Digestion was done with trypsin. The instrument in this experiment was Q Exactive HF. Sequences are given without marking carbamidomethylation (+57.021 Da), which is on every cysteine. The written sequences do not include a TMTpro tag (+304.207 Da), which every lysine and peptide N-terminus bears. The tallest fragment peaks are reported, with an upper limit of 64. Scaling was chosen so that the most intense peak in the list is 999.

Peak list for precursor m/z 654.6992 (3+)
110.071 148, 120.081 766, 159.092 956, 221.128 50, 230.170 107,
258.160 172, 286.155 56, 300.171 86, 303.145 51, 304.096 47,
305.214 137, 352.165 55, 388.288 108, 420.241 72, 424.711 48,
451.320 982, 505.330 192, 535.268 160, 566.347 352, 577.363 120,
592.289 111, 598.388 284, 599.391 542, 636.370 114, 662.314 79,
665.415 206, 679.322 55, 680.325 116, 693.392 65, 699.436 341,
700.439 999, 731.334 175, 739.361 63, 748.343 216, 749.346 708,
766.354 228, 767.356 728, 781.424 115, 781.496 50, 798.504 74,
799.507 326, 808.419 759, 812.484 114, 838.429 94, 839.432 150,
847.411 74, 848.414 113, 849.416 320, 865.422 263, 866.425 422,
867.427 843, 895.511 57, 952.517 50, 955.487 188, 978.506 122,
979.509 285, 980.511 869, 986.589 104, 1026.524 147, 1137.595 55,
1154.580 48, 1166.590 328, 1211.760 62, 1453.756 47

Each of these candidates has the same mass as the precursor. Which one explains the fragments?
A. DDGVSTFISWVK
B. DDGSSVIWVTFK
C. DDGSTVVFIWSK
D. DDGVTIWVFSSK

Answer B: DDGSSVIWVTFK. b and y ions matched: 6 for A, 11 for B, 6 for C and 5 for D.

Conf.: very high
Peak identities:
Imm-F	120.081
Imm-W	159.092
cleaved tag	305.214
b1	420.241
y1	451.320
b2	535.268
b3	592.289
y2	598.388
b4	679.322
y3	699.436
b5-H2O	748.343
b5	766.354
y4	798.504
b6-H2O	847.411
b6	865.422
b7	978.506